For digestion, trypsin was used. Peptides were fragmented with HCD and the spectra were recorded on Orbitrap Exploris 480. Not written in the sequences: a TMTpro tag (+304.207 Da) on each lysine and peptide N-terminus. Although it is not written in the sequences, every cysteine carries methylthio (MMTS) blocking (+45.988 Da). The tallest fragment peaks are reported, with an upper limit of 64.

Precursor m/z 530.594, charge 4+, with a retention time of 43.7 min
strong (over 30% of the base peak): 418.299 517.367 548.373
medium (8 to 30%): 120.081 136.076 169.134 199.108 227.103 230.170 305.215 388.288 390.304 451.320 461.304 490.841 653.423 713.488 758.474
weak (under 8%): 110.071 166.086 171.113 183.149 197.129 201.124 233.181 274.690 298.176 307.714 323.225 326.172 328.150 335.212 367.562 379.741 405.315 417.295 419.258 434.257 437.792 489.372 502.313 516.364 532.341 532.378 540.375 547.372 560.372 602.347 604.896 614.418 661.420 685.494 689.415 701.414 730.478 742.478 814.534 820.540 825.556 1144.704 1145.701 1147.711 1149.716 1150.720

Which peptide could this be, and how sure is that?
LVPVTPEVKPK, probability 99%

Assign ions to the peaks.
169.134 is int(VP-CO) | 171.113 is int(TP-CO) | 197.129 is int(VP) | 199.108 is int(TP) | 201.124 is int(VT) | 227.103 is int(PE) | 274.690 is y2²⁺ | 298.176 is int(PVT) | 305.215 is whole tag | 326.172 is int(PEV) | 328.150 is int(TPE) | 390.304 is a1 | 418.299 is b1 | 451.320 is y1 | 489.372 is a2 | 490.841 is y3²⁺ | 517.367 is b2 | 532.378 is int(VK) | 540.375 is y4²⁺ | 548.373 is y2 | 604.896 is y5²⁺ | 614.418 is b3 | 653.423 is y6²⁺ | 661.420 is int(EVK) | 685.494 is a4 | 713.488 is b4 | 758.474 is int(PEVK) | 814.534 is b5

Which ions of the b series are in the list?
b1, b2, b3, b4 and b5.

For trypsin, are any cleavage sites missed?
None present.

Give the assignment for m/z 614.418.
The ion b3 gives the peak at m/z 614.418; it corresponds to the first 3 residues (LVP), charge 1+.

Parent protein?
High mobility group nucleosome-binding domain-containing protein 5 (HMGN5, P82970), residues 27 to 37.